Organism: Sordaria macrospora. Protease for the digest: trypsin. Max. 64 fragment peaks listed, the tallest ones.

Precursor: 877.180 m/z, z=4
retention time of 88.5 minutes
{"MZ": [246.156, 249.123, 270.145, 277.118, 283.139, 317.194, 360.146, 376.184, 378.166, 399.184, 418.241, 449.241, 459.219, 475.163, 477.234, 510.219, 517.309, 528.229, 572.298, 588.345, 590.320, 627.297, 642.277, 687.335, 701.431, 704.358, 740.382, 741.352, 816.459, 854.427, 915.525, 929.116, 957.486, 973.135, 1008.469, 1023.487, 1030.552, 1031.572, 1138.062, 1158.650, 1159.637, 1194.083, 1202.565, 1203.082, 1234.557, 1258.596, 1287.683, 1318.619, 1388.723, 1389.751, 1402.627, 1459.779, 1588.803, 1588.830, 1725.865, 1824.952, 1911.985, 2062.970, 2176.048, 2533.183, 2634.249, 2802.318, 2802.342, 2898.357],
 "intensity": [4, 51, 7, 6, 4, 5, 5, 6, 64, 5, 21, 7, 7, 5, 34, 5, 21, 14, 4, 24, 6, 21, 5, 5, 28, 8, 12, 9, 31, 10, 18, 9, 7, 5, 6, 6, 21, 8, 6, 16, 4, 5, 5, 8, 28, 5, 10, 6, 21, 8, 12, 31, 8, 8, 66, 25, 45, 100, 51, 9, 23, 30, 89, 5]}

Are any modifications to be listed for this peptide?
Yes - trioxidation on C14.

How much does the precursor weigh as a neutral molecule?
In daltons, 3504.691, from (m/z − 1.00728) × 4.

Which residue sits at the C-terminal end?
Arginine, R.

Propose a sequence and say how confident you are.
TFEVINPATEEVIC[Trioxidation]SVHEATEKDVDLAVTAAR
Est. probability: 85%
Competing matches: none

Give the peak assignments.
246.156 (y2), 317.194 (y3), 418.241 (y4), 517.309 (y5), 588.345 (y6), 701.431 (y7), 816.459 (y8), 915.525 (y9), 1030.552 (y10), 1158.650 (y11), 1287.683 (y12), 1388.723 (y13), 1459.779 (y14), 1588.830 (y15), 1725.865 (y16), 1824.952 (y17), 1911.985 (y18), 2062.970 (y19), 2176.048 (y20), 1138.062 (y21²⁺), 2533.183 (y23), 2634.249 (y24), 2802.342 (y26), 249.123 (b2), 378.166 (b3), 477.234 (b4), 590.320 (b5), 704.358 (b6), 1023.487 (y19-NH3²⁺), 1194.083 (y22-NH3²⁺), 1258.596 (y23-NH3²⁺), 2898.357 (y27-H2O), 459.219 (b4-H2O), 572.298 (b5-H2O), 687.335 (b6-NH3), 854.427 (b8-H2O), 449.241 (a4), 270.145 (internal PAT), 277.118 (internal FE), 283.139 (internal NPA), 376.184 (internal FEV), 399.184 (internal PATE), 475.163 (internal C[Trioxidation]SVH), 528.229 (internal PATEE), 627.297 (internal PATEEV)